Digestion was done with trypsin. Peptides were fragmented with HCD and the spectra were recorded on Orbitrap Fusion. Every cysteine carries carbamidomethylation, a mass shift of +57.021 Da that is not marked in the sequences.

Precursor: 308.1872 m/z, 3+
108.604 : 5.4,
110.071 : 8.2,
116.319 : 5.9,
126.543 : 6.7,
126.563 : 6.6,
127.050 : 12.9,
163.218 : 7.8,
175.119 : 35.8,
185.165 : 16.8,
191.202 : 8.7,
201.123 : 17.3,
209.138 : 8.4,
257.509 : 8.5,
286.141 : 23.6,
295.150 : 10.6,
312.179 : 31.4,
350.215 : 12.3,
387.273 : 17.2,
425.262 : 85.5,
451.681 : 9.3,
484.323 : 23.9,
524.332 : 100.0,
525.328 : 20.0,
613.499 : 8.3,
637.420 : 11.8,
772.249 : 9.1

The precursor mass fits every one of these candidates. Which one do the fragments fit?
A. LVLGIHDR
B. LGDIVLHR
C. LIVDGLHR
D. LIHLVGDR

LGDIVLHR, option B. Compare the matched b and y ions: 1 for A, 6 for B, 3 for C and 1 for D.

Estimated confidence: 99%
What each peak is:
524.33: y4
425.26: y3
175.12: y1
312.18: y2
286.14: b3
637.42: y5
295.15: y2-17
110.07: Imm-H